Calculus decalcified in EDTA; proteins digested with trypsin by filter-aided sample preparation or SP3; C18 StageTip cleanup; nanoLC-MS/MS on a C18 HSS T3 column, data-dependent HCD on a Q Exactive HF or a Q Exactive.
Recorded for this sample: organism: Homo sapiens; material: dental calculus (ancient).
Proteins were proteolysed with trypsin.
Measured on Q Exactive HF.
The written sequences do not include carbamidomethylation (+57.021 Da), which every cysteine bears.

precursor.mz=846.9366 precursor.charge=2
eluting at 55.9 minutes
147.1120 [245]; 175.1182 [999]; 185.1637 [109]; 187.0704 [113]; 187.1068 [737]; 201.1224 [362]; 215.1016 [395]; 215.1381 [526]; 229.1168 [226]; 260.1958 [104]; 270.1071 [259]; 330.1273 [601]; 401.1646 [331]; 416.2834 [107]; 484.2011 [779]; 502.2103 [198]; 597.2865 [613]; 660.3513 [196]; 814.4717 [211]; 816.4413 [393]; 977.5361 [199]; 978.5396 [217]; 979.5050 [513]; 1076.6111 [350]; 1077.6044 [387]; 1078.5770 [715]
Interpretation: DVDATIVYGVN[Deamidated]Q[Deamidated]GVLK [confident]
Mods: deamidation on N11 and deamidation on Q12; Formula: C75H121N17O27; Precursor mass error: -1.9 ppm; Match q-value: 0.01; Neutral mass: 1691.859 Da; Order not shown by the fragments: D1-V2, G9-V10, N11-Q12, G13-V14
Peak annotations: y1 at 147.1120 | DA internal at 187.0704 | a2 at 187.1068 | b2 at 215.1016 | TI internal at 215.1381 | y2 at 260.1958 | b3 at 330.1273 | b4 at 401.1646 | y4 at 416.2834 | b5-H2O at 484.2011 | b5 at 502.2103 | b6-H2O at 597.2865 | y6 at 660.3513 | y8 at 816.4413 | y9 at 979.5050 | y10 at 1078.5770